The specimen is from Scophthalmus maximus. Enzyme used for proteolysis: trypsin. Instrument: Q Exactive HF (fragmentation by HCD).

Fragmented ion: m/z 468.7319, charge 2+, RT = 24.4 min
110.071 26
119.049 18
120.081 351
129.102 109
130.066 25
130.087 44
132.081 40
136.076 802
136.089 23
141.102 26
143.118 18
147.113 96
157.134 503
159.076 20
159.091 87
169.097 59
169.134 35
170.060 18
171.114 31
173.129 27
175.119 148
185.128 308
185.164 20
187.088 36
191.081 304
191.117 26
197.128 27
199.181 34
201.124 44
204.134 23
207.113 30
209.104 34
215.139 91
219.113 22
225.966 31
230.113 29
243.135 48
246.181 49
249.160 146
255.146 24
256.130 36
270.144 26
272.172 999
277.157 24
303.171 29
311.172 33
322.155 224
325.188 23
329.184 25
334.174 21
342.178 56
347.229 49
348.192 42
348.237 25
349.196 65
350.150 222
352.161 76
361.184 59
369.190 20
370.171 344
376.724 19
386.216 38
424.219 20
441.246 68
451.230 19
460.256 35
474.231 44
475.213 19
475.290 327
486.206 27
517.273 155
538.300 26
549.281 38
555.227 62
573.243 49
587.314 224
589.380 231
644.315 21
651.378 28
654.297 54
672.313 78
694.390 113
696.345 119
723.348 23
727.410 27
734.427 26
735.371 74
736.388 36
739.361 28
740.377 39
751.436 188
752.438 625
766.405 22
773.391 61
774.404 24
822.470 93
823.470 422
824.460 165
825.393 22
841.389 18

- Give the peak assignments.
  imm(Y) = 136.076, imm(W) = 159.091, y1 = 175.119, y2-NH3 = 255.146, y2 = 272.172, a2 = 322.155, b2 = 350.150, y3-H2O = 369.190, y3-NH3 = 370.171, y4 = 474.231, y5 = 587.314, y6 = 773.391

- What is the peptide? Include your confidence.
  YWISDPR
Estimated confidence: 0.99
Not ruled out: none found